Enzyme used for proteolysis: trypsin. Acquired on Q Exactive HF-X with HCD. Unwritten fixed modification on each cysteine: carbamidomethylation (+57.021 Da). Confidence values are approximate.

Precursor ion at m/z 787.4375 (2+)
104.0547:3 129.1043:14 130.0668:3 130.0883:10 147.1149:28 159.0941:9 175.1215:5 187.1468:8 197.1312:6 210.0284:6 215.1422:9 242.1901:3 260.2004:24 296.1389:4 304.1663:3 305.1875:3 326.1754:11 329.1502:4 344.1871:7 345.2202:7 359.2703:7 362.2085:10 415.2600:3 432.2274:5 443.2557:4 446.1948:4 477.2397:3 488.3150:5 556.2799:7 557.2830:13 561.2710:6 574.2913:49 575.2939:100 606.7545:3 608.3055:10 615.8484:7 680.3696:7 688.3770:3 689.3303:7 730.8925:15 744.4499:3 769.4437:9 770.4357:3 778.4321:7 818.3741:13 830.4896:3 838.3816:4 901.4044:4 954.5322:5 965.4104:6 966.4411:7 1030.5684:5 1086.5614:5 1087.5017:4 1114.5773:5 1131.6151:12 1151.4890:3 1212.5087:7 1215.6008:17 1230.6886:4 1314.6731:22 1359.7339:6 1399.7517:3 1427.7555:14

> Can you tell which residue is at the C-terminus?
Residue: lysine (K).

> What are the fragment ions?
- y(1)-18, 129.10
- y(1)-17, 130.09
- y(1), 147.11
- a(2), 187.15
- b(2)-18, 197.13
- b(2), 215.14
- y(2)-18, 242.19
- y(2), 260.20
- b(3)-18, 326.18
- b(3), 344.19
- y(3), 359.27
- a(4), 415.26
- b(4), 443.26
- y(4), 488.32
- b(11)^2, 608.31
- y(11)^2, 615.85
- y(12)^2, 680.37
- y(13)^2, 730.89
- parent-18^2, 778.43
- y(7), 830.49
- y(9), 1030.57
- b(10), 1086.56
- y(10), 1131.62
- b(11), 1215.60
- y(11), 1230.69
- b(12), 1314.67
- y(12), 1359.73
- b(13), 1427.76

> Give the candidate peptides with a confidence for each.
#1 ITEVTAERGEEVLK (99%)

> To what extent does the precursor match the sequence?
Expected m/z 787.4252; deviation +15.6 ppm.

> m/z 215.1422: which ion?
m/z: 215.1422 | Ion: b(2) | Description: the first 2 residues (IT), charge 1+

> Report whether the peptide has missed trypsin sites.
The enzyme failed to cut after R8, giving a count of 1.